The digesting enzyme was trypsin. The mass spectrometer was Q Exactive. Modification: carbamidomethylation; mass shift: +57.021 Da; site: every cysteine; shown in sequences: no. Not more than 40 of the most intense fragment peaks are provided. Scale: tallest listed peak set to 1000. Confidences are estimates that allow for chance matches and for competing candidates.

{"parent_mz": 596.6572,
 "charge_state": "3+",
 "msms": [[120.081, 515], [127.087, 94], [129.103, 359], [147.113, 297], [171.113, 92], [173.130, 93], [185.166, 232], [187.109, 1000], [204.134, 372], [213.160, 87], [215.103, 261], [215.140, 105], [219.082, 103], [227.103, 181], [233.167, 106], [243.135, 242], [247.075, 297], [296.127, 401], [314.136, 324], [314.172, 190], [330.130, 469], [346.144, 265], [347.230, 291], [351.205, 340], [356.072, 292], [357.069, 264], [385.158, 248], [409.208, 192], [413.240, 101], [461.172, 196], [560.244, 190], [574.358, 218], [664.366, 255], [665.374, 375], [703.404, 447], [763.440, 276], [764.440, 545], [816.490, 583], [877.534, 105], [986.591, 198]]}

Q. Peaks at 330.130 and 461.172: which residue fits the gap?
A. The residue matching the gap of 131.042 is methionine (M), residue mass 131.040.

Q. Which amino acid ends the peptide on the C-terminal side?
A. K = lysine.

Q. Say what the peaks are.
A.
129.103  y1-H2O
147.113  y1
187.109  a2
215.103  b2
314.172  internal IEA
330.130  b3
346.144  internal VDM
347.230  y3
413.240  internal VIEA
461.172  b4
560.244  b5
574.358  y5
703.404  y6
816.490  y7
986.591  y9

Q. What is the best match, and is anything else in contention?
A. DVDMVIEAVIENISLK
How sure: 99%

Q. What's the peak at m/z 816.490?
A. m/z: 816.490 | Ion: y7 | Description: the last 7 residues (IENISLK), charge 1+

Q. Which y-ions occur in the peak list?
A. y1, y3, y5, y6, y7 and y9.

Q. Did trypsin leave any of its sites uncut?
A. Zero.